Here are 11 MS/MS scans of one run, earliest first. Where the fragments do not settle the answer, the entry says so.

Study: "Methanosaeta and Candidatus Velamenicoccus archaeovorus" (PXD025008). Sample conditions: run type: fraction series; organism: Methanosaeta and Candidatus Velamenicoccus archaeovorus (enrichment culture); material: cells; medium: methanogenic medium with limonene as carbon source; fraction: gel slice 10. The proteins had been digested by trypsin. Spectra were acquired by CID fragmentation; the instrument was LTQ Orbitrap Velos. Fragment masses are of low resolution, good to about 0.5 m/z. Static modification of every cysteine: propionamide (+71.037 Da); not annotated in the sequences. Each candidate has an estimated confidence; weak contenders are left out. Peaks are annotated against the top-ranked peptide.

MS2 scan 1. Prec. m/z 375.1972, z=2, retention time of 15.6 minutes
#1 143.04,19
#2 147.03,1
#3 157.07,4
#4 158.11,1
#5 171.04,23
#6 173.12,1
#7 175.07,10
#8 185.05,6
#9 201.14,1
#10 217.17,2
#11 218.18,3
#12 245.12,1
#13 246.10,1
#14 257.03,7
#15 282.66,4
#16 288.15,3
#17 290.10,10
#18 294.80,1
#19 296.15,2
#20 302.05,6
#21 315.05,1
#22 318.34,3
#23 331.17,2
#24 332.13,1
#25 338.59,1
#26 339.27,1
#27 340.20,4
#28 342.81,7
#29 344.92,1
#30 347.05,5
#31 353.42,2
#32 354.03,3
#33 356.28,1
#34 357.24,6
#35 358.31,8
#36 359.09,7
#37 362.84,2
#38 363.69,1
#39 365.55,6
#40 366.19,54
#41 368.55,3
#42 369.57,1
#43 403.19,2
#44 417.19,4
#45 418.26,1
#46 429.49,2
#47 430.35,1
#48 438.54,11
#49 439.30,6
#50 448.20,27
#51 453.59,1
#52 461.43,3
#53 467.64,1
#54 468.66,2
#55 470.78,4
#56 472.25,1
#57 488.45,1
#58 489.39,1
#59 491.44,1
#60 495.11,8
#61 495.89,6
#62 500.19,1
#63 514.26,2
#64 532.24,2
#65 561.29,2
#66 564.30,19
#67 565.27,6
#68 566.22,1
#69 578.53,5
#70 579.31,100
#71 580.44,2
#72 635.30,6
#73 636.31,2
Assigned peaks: y2 +AK at 218.18, y3 +E at 347.05, y4 +T at 448.20, y5 +M at 579.31, y5²⁺ at 290.10, b2 +GL at 171.04, b3 +M at 302.05, b5 +TE at 532.24, y5-H2O at 561.29, a2 at 143.04, precursor-H2O²⁺ at 366.19, y5 iso1 at 580.44
Suggested sequence: GLMTEAK - very strong, 98%
PTMs: none
Precursor mass error: +1.2 ppm
Explained intensity: 55%
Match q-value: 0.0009
Precursor neutral mass: 748.380 Da

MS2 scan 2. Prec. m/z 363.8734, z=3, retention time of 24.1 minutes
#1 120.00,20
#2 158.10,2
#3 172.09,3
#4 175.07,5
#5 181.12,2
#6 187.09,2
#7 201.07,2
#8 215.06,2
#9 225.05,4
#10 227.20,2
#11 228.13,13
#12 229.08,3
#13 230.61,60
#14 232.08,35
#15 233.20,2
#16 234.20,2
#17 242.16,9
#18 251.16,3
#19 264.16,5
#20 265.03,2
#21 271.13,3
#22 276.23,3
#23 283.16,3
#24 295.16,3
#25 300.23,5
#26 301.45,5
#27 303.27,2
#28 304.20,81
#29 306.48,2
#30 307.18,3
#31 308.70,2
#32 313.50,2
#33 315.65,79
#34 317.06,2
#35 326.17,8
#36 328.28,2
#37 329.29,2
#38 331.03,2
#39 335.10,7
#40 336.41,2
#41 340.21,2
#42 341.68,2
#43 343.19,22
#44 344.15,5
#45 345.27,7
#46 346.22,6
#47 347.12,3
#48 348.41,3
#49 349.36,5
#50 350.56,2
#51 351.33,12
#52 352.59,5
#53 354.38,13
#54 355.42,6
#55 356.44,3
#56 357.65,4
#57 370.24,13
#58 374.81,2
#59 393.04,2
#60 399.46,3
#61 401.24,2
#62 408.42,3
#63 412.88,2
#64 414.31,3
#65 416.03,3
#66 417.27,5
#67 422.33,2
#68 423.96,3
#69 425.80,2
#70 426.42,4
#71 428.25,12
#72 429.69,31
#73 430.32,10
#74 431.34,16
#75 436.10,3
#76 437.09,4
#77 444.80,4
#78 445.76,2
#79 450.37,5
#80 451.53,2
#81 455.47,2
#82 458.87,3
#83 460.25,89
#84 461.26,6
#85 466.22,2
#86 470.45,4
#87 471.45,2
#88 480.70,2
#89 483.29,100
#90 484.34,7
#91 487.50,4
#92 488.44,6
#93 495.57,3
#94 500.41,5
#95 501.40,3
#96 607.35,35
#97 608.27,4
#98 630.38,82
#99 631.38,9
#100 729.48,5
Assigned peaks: y1 +R at 175.07, y2 +G at 232.08, y4 +VE at 460.25, y4²⁺ at 230.61, y5 +F at 607.35, y5²⁺ at 304.20, b4 at 370.24, b5 +L at 483.29, b5²⁺ at 242.16, b6 +F at 630.38, b6²⁺ at 315.65, b7 +V at 729.48, b8²⁺ +E at 429.69, y3-H2O at 343.19, imm. F at 120.00, y4 iso1 at 461.26, b5 iso1 at 484.34, y5 iso1 at 608.27, b6 iso1 at 631.38
Suggested sequence: KGSPLFVEGR - very strong, 99%
PTMs: none
Precursor mass error: +0.5 ppm
Explained intensity: 69%
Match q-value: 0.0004
Precursor neutral mass: 1088.598 Da

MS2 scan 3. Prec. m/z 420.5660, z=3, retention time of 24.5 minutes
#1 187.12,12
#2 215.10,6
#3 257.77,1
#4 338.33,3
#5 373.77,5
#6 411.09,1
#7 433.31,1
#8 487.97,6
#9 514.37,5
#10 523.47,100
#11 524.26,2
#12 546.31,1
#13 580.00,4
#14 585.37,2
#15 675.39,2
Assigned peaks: y9²⁺ at 487.97, y10²⁺ +A at 523.47, y11²⁺ +L at 580.00, b2 +TL at 215.10, y10-H2O²⁺ at 514.37, a2 at 187.12
Suggested sequence: TLAGEGIDVEKK - strong, 90%
PTMs: none
Precursor mass error: -0.6 ppm
Explained intensity: 88%
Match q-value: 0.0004
Precursor neutral mass: 1258.676 Da

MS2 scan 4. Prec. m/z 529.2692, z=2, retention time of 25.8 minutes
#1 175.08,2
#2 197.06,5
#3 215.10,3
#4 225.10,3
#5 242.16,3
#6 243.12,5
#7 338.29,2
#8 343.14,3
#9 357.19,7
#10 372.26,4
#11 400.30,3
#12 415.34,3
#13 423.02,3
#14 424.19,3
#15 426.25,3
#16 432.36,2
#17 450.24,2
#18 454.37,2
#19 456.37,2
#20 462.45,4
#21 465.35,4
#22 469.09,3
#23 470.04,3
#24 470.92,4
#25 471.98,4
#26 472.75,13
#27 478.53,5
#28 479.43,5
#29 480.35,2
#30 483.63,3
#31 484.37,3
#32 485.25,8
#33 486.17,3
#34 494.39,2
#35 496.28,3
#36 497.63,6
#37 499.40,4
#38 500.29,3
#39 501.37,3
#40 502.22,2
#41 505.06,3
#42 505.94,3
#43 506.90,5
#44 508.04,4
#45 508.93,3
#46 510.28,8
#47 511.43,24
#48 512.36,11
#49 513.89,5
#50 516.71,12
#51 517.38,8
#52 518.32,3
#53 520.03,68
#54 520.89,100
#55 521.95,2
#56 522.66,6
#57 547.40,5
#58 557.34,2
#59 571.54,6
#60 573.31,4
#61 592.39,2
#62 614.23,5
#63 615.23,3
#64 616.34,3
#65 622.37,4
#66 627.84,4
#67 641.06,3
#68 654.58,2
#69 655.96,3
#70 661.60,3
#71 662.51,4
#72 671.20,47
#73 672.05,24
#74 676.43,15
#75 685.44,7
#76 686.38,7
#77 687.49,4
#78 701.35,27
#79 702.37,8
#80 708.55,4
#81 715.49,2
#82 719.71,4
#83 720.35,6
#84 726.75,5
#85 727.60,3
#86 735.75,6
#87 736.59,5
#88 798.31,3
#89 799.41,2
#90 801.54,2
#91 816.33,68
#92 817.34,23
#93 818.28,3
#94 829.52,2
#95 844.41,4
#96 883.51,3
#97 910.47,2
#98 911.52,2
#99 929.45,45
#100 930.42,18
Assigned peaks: y1 +R at 175.08, y3 +FY at 485.25, y5 +SE at 701.35, y6 +D at 816.33, y7 +I at 929.45, b2 +KI at 242.16, b3 +D at 357.19, b5 +SE at 573.31, b6 +F at 720.35, b7 +Y at 883.51, y6-H2O at 798.31, b2-NH3 at 225.10, b4-H2O at 426.25, precursor-H2O²⁺ at 520.03, y3 iso1 at 486.17, y6 iso1 at 817.34, y7 iso1 at 930.42
Suggested sequence: KIDSEFYR - very strong, 99%
PTMs: none
Precursor mass error: -0.2 ppm
Explained intensity: 36%
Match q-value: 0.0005
Precursor neutral mass: 1056.524 Da

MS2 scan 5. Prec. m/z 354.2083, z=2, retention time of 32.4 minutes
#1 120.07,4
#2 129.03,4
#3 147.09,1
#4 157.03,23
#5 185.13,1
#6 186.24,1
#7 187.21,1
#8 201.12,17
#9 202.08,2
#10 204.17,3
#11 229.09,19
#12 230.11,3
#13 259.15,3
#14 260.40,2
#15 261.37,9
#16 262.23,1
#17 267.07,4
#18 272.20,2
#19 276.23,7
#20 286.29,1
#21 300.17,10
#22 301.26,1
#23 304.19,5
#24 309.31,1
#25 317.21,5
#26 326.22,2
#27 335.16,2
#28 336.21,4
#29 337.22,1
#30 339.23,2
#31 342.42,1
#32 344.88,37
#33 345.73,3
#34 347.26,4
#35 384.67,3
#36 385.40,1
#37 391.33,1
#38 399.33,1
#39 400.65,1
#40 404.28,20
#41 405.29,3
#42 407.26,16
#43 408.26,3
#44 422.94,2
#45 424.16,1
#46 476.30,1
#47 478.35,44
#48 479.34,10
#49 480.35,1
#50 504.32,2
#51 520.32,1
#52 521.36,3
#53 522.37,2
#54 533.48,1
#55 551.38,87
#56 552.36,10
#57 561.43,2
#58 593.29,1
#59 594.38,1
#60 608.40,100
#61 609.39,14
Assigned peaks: y2 +GK at 204.17, y3 +L at 317.21, y4 +S at 404.28, y5 +F at 551.38, y6 +G at 608.40, b2 +VG at 157.03, b3 +F at 304.19, y3-NH3 at 300.17, precursor-H2O²⁺ at 344.88, imm. F at 120.07, y4 iso1 at 405.29, y5 iso1 at 552.36, y6 iso1 at 609.39
Suggested sequence: VGFSLGK - very strong, 99%
PTMs: none
Precursor mass error: +0.9 ppm
Explained intensity: 61%
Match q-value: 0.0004
Precursor neutral mass: 706.402 Da

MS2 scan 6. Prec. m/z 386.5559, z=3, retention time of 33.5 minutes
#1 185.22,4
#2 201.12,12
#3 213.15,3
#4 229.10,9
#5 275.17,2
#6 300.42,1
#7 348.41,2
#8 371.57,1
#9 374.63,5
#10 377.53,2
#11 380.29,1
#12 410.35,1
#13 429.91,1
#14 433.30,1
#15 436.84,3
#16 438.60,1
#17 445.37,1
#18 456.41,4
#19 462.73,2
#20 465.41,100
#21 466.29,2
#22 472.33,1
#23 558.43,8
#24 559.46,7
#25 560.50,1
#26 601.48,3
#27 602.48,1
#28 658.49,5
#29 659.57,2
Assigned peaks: y3 +AGK at 275.17, y9²⁺ at 436.84, y10²⁺ +G at 465.41, b2 +DL at 229.10, y10-H2O²⁺ at 456.41, a2 at 201.12
Suggested sequence: DLGLKADGIAGK - very strong, 99%
PTMs: none
Precursor mass error: +0.6 ppm
Explained intensity: 70%
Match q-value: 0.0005
Precursor neutral mass: 1156.646 Da

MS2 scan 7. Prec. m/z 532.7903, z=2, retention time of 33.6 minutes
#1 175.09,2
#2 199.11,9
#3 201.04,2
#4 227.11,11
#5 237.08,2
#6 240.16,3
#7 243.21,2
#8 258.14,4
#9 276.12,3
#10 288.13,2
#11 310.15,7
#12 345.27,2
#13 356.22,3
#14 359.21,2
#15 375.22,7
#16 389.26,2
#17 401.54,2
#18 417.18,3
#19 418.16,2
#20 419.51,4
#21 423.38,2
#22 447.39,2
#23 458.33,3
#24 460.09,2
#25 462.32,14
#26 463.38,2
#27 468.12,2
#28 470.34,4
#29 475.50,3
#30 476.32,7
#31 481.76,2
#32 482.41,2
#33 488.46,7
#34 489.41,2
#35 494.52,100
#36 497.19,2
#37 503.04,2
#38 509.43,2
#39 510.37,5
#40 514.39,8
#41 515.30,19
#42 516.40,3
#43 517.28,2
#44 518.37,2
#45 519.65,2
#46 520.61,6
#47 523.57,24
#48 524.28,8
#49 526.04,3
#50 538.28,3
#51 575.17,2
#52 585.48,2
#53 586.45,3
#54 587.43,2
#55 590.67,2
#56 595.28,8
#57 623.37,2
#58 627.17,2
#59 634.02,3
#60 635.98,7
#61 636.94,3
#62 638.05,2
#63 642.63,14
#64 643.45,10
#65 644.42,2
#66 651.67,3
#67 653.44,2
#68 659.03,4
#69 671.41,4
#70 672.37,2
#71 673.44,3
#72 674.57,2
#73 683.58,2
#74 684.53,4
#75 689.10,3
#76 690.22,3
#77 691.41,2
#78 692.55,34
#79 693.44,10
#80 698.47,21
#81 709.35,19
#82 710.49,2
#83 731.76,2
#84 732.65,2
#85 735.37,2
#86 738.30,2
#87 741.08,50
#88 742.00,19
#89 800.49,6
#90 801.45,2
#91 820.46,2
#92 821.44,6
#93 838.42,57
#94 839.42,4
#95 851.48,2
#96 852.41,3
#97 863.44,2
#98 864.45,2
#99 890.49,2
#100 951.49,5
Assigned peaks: y1 +R at 175.09, y3 +SI at 375.22, y4 +Y at 538.28, y5 +G at 595.28, y6 +N at 709.35, y7 +E at 838.42, y8 +L at 951.49, b2 +IL at 227.11, b3 +E at 356.22, b4 +N at 470.34, b8 at 890.49, y7-H2O at 820.46, a2 at 199.11, precursor-H2O²⁺ at 523.57, y6 iso1 at 710.49, y7 iso1 at 839.42
Suggested sequence: ILENGYSIR - very strong, 99%
PTMs: none
Precursor mass error: -0.2 ppm
Explained intensity: 24%
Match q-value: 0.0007
Precursor neutral mass: 1063.566 Da

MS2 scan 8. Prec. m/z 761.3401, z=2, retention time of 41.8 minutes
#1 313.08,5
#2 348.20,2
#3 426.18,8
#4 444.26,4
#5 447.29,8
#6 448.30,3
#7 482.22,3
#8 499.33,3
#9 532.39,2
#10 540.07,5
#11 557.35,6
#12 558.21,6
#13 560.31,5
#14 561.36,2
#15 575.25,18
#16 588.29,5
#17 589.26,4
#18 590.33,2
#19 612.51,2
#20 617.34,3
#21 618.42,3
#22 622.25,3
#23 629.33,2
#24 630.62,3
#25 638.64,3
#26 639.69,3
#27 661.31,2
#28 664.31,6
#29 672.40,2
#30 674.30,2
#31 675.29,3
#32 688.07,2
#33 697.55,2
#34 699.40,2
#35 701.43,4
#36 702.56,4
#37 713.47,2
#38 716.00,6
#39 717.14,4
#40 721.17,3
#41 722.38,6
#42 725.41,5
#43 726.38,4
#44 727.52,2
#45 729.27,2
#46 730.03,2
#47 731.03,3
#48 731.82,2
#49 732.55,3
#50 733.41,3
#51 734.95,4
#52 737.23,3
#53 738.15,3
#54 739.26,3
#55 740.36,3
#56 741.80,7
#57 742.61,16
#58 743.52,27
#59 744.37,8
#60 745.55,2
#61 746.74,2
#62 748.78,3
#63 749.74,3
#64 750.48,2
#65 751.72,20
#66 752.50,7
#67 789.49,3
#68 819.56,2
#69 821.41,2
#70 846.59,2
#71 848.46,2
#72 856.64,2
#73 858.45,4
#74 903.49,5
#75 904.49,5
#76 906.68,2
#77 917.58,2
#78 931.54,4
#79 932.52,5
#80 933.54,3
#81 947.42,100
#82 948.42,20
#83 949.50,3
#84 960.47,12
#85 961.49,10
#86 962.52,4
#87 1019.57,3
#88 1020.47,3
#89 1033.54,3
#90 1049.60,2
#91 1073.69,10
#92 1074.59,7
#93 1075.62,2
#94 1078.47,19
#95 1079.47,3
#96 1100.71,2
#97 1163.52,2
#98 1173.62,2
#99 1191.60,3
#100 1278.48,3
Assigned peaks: y6 at 664.31, y9 +PAD at 947.42, y10 +M at 1078.47, y11 +L at 1191.60, b4 at 444.26, b5 +M at 575.25, b6 +P at 672.40, b7 +A at 743.52, b8 +D at 858.45, b3-H2O at 313.08, b4-H2O at 426.18, b7-H2O at 725.41, b7 iso1 at 744.37, y9 iso1 at 948.42, y10 iso1 at 1079.47
Suggested sequence: NESLMPADPAM(+15.99)MAK - moderate, 65% / NESLMPADPAMM(+15.99)AK - very weak, 30%
The site of the modification is ambiguous.
Precursor neutral mass: 1520.666 Da

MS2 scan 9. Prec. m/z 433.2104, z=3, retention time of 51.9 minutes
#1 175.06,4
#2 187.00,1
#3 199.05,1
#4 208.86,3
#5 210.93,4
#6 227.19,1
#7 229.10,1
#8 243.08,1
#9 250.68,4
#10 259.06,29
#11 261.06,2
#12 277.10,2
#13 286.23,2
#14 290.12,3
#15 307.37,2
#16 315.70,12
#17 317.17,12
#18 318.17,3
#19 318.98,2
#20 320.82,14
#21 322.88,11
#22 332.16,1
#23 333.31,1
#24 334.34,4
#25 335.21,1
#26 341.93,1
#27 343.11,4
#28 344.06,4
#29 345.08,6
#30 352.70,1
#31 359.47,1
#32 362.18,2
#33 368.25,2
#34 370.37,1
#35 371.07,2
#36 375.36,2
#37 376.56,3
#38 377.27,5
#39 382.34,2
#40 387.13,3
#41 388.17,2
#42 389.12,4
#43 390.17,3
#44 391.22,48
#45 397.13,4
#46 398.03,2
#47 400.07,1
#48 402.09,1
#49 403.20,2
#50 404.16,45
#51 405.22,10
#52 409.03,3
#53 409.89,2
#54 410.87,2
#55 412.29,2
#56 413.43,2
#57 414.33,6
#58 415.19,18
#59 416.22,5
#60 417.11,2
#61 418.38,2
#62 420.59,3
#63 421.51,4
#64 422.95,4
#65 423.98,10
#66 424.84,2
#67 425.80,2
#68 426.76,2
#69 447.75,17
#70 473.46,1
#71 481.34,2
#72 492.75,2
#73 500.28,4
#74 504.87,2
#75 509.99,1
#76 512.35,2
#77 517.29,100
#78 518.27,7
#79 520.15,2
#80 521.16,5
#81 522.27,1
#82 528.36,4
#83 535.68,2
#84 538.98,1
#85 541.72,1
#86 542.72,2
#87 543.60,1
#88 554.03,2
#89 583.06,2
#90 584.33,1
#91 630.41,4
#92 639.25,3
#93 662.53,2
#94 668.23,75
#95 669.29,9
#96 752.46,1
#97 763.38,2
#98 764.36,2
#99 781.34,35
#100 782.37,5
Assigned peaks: y1 +R at 175.06, y2 +D at 290.12, y3 +N at 404.16, y4 +L at 517.29, y4²⁺ at 259.06, y5 +I at 630.41, y5²⁺ at 315.70, y8²⁺ +YDF at 528.36, b4 at 521.16, b5 +F at 668.23, b6 +I at 781.34, b6²⁺ at 391.22, b7²⁺ +L at 447.75, y3-NH3 at 387.13, y4-NH3 at 500.28, y3 iso1 at 405.22, y4 iso1 at 518.27, b4 iso1 at 522.27, b5 iso1 at 669.29, b6 iso1 at 782.37
Suggested sequence: NQYDFILNDR - very strong, 99%
PTMs: none
Precursor mass error: -0.4 ppm
Explained intensity: 64%
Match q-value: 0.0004
Precursor neutral mass: 1296.609 Da

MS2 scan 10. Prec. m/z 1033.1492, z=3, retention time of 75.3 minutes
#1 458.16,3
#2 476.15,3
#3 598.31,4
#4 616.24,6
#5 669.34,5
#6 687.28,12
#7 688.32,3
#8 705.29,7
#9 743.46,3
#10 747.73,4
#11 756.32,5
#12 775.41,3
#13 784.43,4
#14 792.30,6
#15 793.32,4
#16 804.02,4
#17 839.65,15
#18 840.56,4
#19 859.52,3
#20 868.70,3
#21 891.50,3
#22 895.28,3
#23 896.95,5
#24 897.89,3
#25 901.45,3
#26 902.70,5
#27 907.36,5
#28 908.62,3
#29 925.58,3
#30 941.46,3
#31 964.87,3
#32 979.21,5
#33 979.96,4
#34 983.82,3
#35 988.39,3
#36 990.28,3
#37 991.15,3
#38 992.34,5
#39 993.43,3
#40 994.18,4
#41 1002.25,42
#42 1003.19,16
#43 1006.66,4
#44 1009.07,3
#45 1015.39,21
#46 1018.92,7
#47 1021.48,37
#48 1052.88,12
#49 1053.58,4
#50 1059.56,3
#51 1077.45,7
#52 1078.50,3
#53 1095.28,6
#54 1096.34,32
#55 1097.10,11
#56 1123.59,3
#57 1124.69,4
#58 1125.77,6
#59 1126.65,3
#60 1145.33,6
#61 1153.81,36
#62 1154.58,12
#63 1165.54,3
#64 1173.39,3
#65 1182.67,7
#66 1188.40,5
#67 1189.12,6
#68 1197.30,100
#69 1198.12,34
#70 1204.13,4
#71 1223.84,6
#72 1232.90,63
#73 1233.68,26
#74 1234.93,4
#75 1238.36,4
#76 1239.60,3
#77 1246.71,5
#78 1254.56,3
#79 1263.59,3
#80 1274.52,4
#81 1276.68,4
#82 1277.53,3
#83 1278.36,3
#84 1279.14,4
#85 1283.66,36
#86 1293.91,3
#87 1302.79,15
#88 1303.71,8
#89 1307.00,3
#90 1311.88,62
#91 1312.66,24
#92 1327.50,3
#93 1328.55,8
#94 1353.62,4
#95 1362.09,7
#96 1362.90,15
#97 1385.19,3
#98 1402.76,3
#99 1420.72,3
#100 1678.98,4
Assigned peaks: y7 at 891.50, y9 +MT at 1123.59, y14²⁺ at 839.65, y15²⁺ +D at 896.95, y17²⁺ +PI at 1002.25, y18²⁺ +T at 1052.88, y19²⁺ +S at 1096.34, y21²⁺ +SD at 1197.30, y22²⁺ +A at 1232.90, y24²⁺ +GT at 1311.88, b5 at 476.15, b8 +GTA at 705.29, b10 +SD at 907.36, b15 at 1420.72, b21²⁺ at 1053.58, b24²⁺ +TVT at 1204.13, y24-H2O²⁺ at 1302.79, b5-H2O at 458.16, b7-H2O at 616.24, b8-H2O at 687.28, y20²⁺ or b23²⁺ at 1153.81, b8-H2O iso1 at 688.32
Suggested sequence: SGDDTGTASDSTPIDALRVDMTVTAYYFK - very strong, 99%
PTMs: none
Precursor mass error: +0.8 ppm
Explained intensity: 47%
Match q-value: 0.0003
Precursor neutral mass: 3096.426 Da

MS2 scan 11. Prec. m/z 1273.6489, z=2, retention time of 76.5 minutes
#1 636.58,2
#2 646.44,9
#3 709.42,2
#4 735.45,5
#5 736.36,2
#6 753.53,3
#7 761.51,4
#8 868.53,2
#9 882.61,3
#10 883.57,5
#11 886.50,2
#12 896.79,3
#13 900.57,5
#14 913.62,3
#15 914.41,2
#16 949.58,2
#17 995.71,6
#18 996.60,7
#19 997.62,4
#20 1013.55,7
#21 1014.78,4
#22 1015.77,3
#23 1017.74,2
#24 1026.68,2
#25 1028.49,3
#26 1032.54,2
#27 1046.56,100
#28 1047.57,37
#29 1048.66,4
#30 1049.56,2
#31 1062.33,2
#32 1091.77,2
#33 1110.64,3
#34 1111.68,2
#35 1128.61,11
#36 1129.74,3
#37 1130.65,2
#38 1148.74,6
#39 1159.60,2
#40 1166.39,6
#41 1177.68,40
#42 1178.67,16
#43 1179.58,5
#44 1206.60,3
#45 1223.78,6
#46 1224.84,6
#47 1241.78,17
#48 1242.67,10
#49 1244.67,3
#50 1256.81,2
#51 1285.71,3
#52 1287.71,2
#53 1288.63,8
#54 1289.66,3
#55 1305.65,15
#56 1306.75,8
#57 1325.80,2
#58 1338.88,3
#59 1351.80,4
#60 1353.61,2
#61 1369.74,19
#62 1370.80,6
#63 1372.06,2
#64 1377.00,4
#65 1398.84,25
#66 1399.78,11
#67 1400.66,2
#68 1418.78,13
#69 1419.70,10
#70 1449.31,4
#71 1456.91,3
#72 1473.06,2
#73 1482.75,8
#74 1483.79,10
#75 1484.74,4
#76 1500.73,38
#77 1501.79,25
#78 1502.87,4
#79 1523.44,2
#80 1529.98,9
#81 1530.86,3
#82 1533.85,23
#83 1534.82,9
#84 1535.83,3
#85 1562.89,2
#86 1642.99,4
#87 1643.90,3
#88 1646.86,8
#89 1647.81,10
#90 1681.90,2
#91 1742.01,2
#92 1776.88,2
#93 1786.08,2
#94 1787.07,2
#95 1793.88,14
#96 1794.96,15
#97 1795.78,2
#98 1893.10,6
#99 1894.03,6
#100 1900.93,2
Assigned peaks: y6 at 646.44, y7 +D at 761.51, y9 +GM at 949.58, y10 +P at 1046.56, y11 +M at 1177.68, y12 +Q at 1305.65, y13 +I at 1418.78, y14 +D at 1533.85, y15 +L at 1646.86, y16 +F at 1793.88, y17 +V at 1893.10, b7 at 753.53, b8 +F at 900.57, b9 +L at 1013.55, b10 +D at 1128.61, b11 +I at 1241.78, b12 +Q at 1369.74, b13 +M at 1500.73, b16 +PGM at 1786.08, b17 +D at 1900.93, y10-H2O at 1028.49, y11-H2O at 1159.60, y12-H2O at 1287.71, y12-NH3 at 1288.63, y16-NH3 at 1776.88, b7-H2O at 735.45, b8-H2O at 882.61, b8-NH3 at 883.57, b9-H2O at 995.71, b9-NH3 at 996.60, b10-H2O at 1110.64, b11-H2O at 1223.78, b12-H2O at 1351.80, b13-H2O at 1482.75, b13-NH3 at 1483.79, b9-NH3 iso1 at 997.62, y10 iso1 at 1047.57, b10 iso1 at 1129.74, y11 iso1 at 1178.67, b11 iso1 at 1242.67, y12-NH3 iso1 at 1289.66, y12 iso1 at 1306.75, b12 iso1 at 1370.80, y13 iso1 at 1419.70, b13-NH3 iso1 at 1484.74, b13 iso1 at 1501.79, y14 iso1 at 1534.82, y15 iso1 at 1647.81, b16 iso1 at 1787.07, y16 iso1 at 1794.96, y17 iso1 at 1894.03
Suggested sequence: NTPLDIVFLDIQMPGMDGMAVLR - very strong, 99%
PTMs: none
Precursor mass error: +3.5 ppm
Explained intensity: 77%
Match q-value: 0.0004
Precursor neutral mass: 2545.283 Da